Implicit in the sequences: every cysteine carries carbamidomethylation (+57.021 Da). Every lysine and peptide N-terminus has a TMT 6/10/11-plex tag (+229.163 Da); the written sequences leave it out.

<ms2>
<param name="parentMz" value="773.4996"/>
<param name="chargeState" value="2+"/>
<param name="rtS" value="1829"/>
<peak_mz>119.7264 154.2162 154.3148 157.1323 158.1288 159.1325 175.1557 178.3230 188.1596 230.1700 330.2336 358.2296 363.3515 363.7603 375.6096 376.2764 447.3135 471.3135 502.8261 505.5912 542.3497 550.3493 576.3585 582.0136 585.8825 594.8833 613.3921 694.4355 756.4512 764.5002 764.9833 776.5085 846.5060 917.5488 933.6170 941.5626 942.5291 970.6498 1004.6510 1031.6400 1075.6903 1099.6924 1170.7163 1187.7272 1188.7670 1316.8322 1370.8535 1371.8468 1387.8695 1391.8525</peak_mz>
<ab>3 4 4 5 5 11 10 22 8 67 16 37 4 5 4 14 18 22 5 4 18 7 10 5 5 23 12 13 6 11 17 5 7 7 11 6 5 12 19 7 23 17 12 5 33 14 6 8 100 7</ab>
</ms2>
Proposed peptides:
1. QLAAKEAK (secure)
Mass error: -0.8 ppm | Explained intensity: 59% | Bond coverage: 7 of 7 | Measured neutral mass: 1544.985 Da | Order not shown by the fragments: none
Assigned peaks: 230.1700 is whole tag, 358.2296 is b1, 1188.7670 is y7, 594.8833 is y7++, 1075.6903 is y6, 471.3135 is b2, 1004.6510 is y5, 542.3497 is b3, 447.3135 is y2, 764.9833 is p-NH3++, 1099.6924 is b6, 330.2336 is a1, 376.2764 is y1, 1170.7163 is b7, 613.3921 is b4, 970.6498 is b5, 933.6170 is y4, 764.5002 is p-H2O++, 576.3585 is y3, 550.3493 is b6++, 502.8261 is y5++, 585.8825 is y7-H2O++

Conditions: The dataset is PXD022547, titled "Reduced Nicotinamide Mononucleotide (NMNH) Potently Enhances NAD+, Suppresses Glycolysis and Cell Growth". Organism of origin: Homo sapiens. Sample conditions: material: cultured cells. The protein sample was treated with trypsin for digestion. Data were collected with HCD fragmentation on Orbitrap Fusion Lumos.